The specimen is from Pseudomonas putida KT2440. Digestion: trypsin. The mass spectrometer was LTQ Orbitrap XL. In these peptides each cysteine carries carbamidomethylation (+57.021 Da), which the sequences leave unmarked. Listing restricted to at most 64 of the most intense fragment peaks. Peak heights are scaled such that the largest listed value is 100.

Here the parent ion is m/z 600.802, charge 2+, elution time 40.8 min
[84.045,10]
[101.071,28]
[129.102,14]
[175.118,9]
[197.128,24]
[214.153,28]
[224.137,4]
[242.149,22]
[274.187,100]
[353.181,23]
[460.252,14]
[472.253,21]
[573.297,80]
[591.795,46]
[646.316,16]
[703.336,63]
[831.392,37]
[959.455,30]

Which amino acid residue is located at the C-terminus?
It is arginine (R).

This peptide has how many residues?
Residue count: 11.

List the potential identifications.
  QLQQGGEADVR: 99%

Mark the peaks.
175.118 -> y_1 | 274.187 -> y_2 | 460.252 -> y_4 | 646.316 -> y_6 | 703.336 -> y_7 | 831.392 -> y_8 | 959.455 -> y_9 | 242.149 -> b_2 | 224.137 -> b_2-18 | 353.181 -> b_3-17 | 101.071 -> a_1 | 214.153 -> a_2 | 591.795 -> parent-18^2 | 84.045 -> imm(E-18)

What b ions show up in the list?
b2.

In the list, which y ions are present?
y1, y2, y4, y6, y7, y8 and y9.

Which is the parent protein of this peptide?
Tryptophan--tRNA ligase (trpS, Q88NA1), residues 396 to 406.

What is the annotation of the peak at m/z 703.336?
The ion at m/z 703.336 is y_7, corresponding to the last 7 residues (GGEADVR), charge 1+.